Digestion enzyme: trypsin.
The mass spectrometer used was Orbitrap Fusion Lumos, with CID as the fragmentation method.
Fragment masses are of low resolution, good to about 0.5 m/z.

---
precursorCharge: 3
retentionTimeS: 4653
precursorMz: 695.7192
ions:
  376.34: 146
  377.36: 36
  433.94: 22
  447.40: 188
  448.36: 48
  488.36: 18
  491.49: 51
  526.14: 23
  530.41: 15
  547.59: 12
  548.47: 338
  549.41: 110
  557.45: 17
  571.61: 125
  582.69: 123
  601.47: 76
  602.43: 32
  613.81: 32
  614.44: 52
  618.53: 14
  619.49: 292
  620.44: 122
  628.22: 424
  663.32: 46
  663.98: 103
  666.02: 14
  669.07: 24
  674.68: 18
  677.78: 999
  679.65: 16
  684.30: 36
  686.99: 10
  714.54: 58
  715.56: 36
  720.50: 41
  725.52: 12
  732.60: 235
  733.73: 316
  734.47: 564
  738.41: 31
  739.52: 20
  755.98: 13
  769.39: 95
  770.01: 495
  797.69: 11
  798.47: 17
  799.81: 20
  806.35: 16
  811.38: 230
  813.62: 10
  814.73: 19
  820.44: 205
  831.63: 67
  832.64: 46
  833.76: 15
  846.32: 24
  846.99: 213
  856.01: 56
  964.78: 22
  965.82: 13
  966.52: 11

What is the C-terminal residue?
Lysine [K].

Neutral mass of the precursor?
The m/z less the proton mass (1.00728), all multiplied by 3, is 2084.136 Da.

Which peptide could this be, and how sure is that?
[+229.1629]-EELHQDC[+57.0215]LVLATAK[+229.1629] (firm, 99%)

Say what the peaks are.
mz,ion
376.34,y1
377.36,y1 isotope
433.94,b5++
447.40,y2
448.36,y2 isotope
491.49,b6++
548.47,y3
549.41,y3 isotope
571.61,b7++
619.49,y4
620.44,y4 isotope
628.22,b8++
677.78,b9++
714.54,y5-H2O
720.50,b4-H2O
732.60,y5
733.73,b10++
738.41,b4
769.39,b11++
831.63,y6
832.64,y6 isotope

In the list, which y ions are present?
y1, y2, y3, y4, y5 and y6.